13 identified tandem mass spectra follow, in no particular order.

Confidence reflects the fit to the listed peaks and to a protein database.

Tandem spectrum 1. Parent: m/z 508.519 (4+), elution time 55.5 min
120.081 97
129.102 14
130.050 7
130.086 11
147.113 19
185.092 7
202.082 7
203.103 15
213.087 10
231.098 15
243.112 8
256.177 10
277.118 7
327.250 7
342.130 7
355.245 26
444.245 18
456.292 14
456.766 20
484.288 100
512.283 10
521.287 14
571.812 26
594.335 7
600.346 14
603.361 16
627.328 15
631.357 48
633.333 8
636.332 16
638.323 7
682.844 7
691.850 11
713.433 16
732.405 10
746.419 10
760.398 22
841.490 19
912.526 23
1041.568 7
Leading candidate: RVVEFEETEAQLRPAEK - 0.99
Peaks accounted for: {"484.29": "b4", "120.08": "b2-NH3++", "631.36": "b5", "355.25": "b3", "571.81": "y10++", "912.53": "y8", "760.40": "b6", "456.77": "y8++", "147.11": "y1", "841.49": "y7", "444.25": "y4", "713.43": "y6", "636.33": "y11++", "603.36": "a5", "203.10": "internal ET-CO", "231.10": "internal ET", "627.33": "y11-H2O++", "600.35": "y5", "456.29": "a4", "129.10": "y1-H2O", "521.29": "y9++", "130.09": "y1-NH3", "691.85": "y12-H2O++", "256.18": "b2", "213.09": "internal ET-H2O", "512.28": "y9-H2O++", "732.41": "a6", "1041.57": "y9", "327.25": "a3", "277.12": "internal EF"}

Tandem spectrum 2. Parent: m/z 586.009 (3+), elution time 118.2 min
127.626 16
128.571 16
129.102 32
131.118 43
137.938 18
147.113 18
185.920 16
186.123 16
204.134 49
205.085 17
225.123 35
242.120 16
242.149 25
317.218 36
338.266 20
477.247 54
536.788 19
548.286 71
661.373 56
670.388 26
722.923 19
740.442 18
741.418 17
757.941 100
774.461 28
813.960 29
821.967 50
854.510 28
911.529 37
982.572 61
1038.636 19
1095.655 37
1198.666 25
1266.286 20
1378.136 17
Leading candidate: IQALRTLDALIAC[Carbamidomethyl]LGK - 0.99
Peaks accounted for: {"757.94": "y14++", "548.29": "y5", "982.57": "b9", "661.37": "y6", "477.25": "y4", "821.97": "y15++", "204.13": "y2", "911.53": "b8", "1095.66": "b10", "317.22": "y3", "225.12": "b2-NH3", "129.10": "y1-H2O", "774.46": "y7", "242.15": "b2", "147.11": "y1", "186.12": "y2-H2O"}

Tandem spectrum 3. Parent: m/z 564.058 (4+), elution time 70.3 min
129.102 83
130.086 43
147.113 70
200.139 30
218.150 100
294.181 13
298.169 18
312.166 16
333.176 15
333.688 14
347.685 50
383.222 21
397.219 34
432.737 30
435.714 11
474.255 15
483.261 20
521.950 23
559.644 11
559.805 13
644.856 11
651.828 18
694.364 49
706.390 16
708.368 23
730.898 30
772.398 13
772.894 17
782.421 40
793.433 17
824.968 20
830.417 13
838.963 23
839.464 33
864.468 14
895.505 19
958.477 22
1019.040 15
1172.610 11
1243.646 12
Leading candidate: HDRTLAVATLQSRNILMDAK - 0.99
Peaks accounted for: {"218.15": "y2", "129.10": "y1-H2O", "147.11": "y1", "347.69": "b6++", "694.36": "b6", "130.09": "y1-NH3", "782.42": "b14++", "397.22": "b7++", "839.46": "b15++ iso1", "730.90": "y13++", "200.14": "y2-H2O", "432.74": "b8++", "521.95": "b14+++", "838.96": "b15++", "483.26": "b9++", "895.51": "b16++", "793.43": "b7", "312.17": "b5++", "333.18": "y3", "474.26": "b9-H2O++", "864.47": "b8", "559.81": "precursor-NH3++++", "644.86": "y11++", "559.64": "b15+++"}

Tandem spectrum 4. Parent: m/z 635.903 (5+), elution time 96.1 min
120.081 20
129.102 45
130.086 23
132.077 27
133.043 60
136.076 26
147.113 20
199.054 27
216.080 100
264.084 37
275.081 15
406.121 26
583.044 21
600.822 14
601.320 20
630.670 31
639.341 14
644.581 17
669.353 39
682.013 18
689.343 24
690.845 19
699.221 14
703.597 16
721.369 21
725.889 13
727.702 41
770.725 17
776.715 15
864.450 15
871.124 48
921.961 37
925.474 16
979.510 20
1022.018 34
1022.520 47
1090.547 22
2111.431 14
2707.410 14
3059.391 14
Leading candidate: C[Carbamidomethyl]MNC[Carbamidomethyl]GLLFHSLDYNLHFIRHEELEK - 0.90
Peaks accounted for: {"133.04": "a1", "1022.52": "y16++ iso1", "129.10": "y1-H2O", "669.35": "y10++", "921.96": "y14++", "264.08": "a2", "1022.02": "y16++", "136.08": "imm(Y)", "406.12": "b3", "130.09": "y1-NH3", "1090.55": "y17++", "601.32": "y9++ iso1", "120.08": "imm(F)", "147.11": "y1", "864.45": "y13++", "600.82": "y9++", "725.89": "y11++"}

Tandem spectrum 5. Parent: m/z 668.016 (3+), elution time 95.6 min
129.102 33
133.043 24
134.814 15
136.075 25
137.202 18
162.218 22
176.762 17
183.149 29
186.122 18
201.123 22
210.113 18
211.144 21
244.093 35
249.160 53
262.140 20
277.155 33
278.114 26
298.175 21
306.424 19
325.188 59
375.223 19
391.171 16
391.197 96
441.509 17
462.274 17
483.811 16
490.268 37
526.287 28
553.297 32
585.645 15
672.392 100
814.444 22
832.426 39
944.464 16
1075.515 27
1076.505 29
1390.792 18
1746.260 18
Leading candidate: IYNVPLNIDQC[Carbamidomethyl]PSLLDK - 0.99
Peaks accounted for: {"672.39": "y6", "391.20": "b3", "325.19": "internal PLN", "249.16": "a2", "832.43": "y7", "490.27": "b4", "244.09": "internal DQ", "129.10": "y1-H2O", "277.16": "b2", "553.30": "internal PLNID", "183.15": "internal PL-CO", "526.29": "internal PSLLD", "1075.52": "y9", "278.11": "internal YN", "136.08": "imm(Y)", "133.04": "imm(C(cam))", "814.44": "b7", "201.12": "internal SL", "211.14": "internal PL", "298.18": "internal PSL", "262.14": "y2", "375.22": "y3", "462.27": "a4"}

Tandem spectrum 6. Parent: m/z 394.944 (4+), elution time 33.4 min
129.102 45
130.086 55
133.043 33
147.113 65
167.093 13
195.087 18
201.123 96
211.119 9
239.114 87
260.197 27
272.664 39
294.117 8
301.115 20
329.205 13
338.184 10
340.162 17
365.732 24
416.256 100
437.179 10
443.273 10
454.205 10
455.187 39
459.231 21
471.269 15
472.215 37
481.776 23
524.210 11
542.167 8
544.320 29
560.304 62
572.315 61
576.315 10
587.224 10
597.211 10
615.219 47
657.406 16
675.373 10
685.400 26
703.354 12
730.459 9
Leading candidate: THTDC[Carbamidomethyl]MTSRNIIK - 0.99
Peaks accounted for: {"416.26": "y7++", "239.11": "b2", "147.11": "y1", "130.09": "y1-NH3", "615.22": "b5", "129.10": "y1-H2O", "455.19": "b4", "133.04": "imm(C(cam))", "260.20": "y2", "365.73": "y6++", "481.78": "y8++", "459.23": "internal TSRN", "340.16": "b3", "471.27": "internal SRNI", "597.21": "b5-H2O", "437.18": "b4-H2O", "587.22": "a5", "730.46": "y6", "211.12": "a2"}

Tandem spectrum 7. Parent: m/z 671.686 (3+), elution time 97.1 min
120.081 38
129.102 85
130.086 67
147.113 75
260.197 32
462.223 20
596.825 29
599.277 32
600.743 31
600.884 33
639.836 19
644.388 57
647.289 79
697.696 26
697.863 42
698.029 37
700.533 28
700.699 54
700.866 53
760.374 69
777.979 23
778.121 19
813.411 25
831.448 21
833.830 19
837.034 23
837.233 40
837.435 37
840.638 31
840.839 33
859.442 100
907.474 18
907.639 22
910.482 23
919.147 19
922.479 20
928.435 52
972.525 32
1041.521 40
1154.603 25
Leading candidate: NRDNFLVLLDTLHEEGK - 0.99
Peaks accounted for: {"859.44": "b7", "129.10": "y1-H2O", "647.29": "b5", "147.11": "y1", "760.37": "b6", "130.09": "y1-NH3", "928.44": "y8", "1041.52": "y9", "120.08": "imm(F)", "599.28": "y5", "972.53": "b8", "813.41": "y7", "1154.60": "y10", "831.45": "a7", "462.22": "y4"}

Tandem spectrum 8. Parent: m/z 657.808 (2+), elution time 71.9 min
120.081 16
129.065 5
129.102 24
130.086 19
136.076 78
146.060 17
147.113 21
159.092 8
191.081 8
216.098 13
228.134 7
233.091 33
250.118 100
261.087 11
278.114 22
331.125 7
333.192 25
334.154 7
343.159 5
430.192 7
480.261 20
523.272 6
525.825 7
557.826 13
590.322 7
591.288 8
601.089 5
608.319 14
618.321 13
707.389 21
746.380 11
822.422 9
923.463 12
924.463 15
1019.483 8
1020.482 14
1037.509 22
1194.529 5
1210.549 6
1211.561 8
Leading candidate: NYNTDVQFWK - 0.99
Peaks accounted for: {"250.12": "a2", "136.08": "imm(Y)", "333.19": "y2", "129.10": "y1-H2O", "1037.51": "y8", "278.11": "b2", "707.39": "y5", "147.11": "y1", "480.26": "y3", "130.09": "y1-NH3", "120.08": "imm(F)", "608.32": "y4", "1020.48": "y8-NH3", "216.10": "internal NT", "923.46": "y7", "261.09": "b2-NH3", "822.42": "y6", "591.29": "y4-NH3", "159.09": "imm(W)", "334.15": "internal FW", "331.13": "internal NTD", "228.13": "internal VQ", "430.19": "internal NTDV", "343.16": "internal DVQ"}

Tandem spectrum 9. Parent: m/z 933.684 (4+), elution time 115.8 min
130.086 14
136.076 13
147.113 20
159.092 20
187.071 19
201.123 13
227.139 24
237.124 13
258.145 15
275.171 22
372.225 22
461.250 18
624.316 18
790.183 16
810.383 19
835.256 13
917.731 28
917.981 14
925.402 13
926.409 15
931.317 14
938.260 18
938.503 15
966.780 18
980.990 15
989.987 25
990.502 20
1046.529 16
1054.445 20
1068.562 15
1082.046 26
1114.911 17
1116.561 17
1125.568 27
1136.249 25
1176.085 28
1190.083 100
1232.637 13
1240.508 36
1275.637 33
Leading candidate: NNFQQEYWRRGLWVTIASEIGEEDGEYWQK - 0.90
Peaks accounted for: {"1190.08": "b19++", "1240.51": "y10", "1125.57": "b18++", "1082.05": "b17++", "989.99": "b15++", "275.17": "y2", "159.09": "imm(W)", "147.11": "y1", "1054.45": "y8", "810.38": "y6", "187.07": "internal GE", "461.25": "y3", "624.32": "y4", "1116.56": "b18-H2O++", "1046.53": "b16++", "258.15": "y2-NH3", "980.99": "b15-H2O++", "926.41": "y7 iso1", "130.09": "y1-NH3", "136.08": "imm(Y)", "925.40": "y7", "201.12": "internal VT"}

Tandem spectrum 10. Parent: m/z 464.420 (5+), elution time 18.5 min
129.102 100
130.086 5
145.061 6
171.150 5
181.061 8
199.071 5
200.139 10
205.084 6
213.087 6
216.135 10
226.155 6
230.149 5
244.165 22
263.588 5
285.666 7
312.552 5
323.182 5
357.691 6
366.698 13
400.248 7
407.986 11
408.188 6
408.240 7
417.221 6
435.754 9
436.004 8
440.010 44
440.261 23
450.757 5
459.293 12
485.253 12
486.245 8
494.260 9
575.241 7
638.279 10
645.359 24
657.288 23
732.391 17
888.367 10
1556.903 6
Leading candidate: EDAKPDTSDRSEPGTSGESKPK - 0.90
Peaks accounted for: {"129.10": "y1-H2O", "645.36": "y6", "657.29": "b12-H2O++", "244.17": "y2", "732.39": "y7", "366.70": "y7++", "459.29": "y4", "485.25": "y10-H2O++", "638.28": "b6-H2O", "494.26": "y10++", "285.67": "y5-H2O++", "226.16": "y2-H2O", "357.69": "y7-H2O++", "417.22": "y8++", "130.09": "y1-NH3", "323.18": "y6++", "230.15": "y4++"}

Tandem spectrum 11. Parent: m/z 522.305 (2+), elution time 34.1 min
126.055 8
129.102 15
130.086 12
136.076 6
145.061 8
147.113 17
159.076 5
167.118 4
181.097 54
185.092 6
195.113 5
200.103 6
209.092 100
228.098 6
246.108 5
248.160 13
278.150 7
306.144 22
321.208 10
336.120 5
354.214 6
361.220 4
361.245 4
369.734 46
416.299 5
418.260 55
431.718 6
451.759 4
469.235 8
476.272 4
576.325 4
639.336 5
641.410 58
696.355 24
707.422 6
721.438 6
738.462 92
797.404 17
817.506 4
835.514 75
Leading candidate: [Gln->pyro-Glu]-QPPPPQRIK - 0.99
Peaks accounted for: {"209.09": "b2", "738.46": "y6", "835.51": "y7", "641.41": "y5", "418.26": "y7++", "181.10": "a2", "369.73": "y6++", "306.14": "b3", "147.11": "y1", "129.10": "y1-H2O", "130.09": "y1-NH3", "321.21": "y5++", "278.15": "a3", "721.44": "y6-NH3", "416.30": "y3", "195.11": "internal PP", "167.12": "internal PP-CO", "361.22": "y6-NH3++", "576.33": "internal PPPQR"}

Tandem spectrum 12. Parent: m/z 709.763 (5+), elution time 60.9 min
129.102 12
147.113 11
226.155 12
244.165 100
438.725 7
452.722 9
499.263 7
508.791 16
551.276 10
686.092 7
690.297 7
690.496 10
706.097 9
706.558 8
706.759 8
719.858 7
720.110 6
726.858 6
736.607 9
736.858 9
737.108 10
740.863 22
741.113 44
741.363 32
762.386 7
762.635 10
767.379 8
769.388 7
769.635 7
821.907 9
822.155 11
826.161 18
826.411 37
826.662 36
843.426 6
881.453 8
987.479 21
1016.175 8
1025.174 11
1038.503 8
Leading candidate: RLDNPNGHIESC[Carbamidomethyl]RGIVAADGRVHTNYGIIDPK - 0.90
Peaks accounted for: {"244.17": "y2", "987.48": "b27+++", "129.10": "y1-H2O", "226.16": "y2-H2O", "147.11": "y1", "1025.17": "b28+++", "452.72": "b8++", "767.38": "b7", "1038.50": "b19++", "1016.18": "y28+++", "499.26": "b4", "843.43": "y23+++"}

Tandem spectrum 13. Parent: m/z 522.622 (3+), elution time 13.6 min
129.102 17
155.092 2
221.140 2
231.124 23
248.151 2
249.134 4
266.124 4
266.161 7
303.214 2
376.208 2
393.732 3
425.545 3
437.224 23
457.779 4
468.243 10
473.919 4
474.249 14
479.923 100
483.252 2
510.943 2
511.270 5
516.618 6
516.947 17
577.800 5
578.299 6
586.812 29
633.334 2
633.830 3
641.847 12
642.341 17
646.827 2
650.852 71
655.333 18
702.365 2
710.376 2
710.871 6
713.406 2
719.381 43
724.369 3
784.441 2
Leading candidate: KHQEELAAARERK - 0.99
Peaks accounted for: {"479.92": "y12+++", "650.85": "y11++", "719.38": "y12++", "129.10": "y1-H2O", "516.95": "precursor-NH3+++", "642.34": "y11-NH3++", "641.85": "y11-H2O++", "266.16": "b2", "710.87": "y12-NH3++", "516.62": "precursor-H2O+++", "249.13": "b2-NH3", "266.12": "internal HQ", "457.78": "y8++", "303.21": "y2", "710.38": "b12++", "784.44": "y7-NH3", "376.21": "b3-H2O", "248.15": "b2-H2O", "713.41": "y6-NH3"}

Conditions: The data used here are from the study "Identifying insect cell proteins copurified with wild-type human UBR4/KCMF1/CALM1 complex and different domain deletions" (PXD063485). Source species: Trichoplusia ni. Complexes overexpressed in High Five cells, purified by HisTrap and size-exclusion chromatography; in-solution urea denaturation, DTT/IAA, digestion with trypsin, LysC or AspN (semi-specific N-terminal search); Orbitrap Exploris 480. Sample details: strain: High Five cells; material: purified recombinant human UBR4/KCMF1/CALM1 complex with copurified insect proteins; extract: HisTrap affinity and size-exclusion purification. Protease: trypsin. The instrument in this experiment was Orbitrap Exploris 480; ions were fragmented by HCD.